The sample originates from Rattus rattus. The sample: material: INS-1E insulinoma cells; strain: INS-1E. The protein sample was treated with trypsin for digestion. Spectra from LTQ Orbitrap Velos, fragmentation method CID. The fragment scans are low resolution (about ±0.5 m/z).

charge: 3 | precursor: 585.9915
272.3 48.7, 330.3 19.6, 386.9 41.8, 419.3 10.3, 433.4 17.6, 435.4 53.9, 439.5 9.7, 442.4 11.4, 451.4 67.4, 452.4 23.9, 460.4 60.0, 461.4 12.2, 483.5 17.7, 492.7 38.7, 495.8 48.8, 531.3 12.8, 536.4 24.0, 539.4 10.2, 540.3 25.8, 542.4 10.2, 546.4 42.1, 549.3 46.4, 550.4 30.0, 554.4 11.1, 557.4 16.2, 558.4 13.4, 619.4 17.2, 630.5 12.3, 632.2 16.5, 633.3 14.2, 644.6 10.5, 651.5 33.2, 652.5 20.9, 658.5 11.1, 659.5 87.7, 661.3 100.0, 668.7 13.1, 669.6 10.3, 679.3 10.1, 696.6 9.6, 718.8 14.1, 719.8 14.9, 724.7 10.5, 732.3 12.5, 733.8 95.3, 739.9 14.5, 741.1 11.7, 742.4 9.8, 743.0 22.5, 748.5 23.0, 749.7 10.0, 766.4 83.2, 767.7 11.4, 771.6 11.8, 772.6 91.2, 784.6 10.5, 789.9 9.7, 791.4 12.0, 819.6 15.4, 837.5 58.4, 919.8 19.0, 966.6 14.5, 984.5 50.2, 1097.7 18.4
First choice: [iTRAQ8plex]-QLIIFADDTYPR
Chance of being right: 0.99
Other possibilities: n/a
PTMs: an iTRAQ 8-plex tag on the N-terminus
Calculated monoisotopic mass: 1754.9510 Da
Intensity explained: 52%
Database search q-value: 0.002
Measured neutral mass: 1754.953 Da
Cleavage: one end was not made by the enzyme
Peak identities: 661.3 = b9²⁺; 772.6 = b4; 659.5 = b3; 766.4 = y6; 837.5 = y7; 435.4 = y3; 984.5 = y8; 495.8 = b6²⁺; 272.3 = y2; 549.3 = y9²⁺; 546.4 = b2; 492.7 = y8²⁺; 651.5 = y5; 536.4 = y4; 743.0 = b10²⁺; 919.8 = b5; 1097.7 = y9; 433.4 = b1; 966.6 = y8-H2O; 419.3 = y7²⁺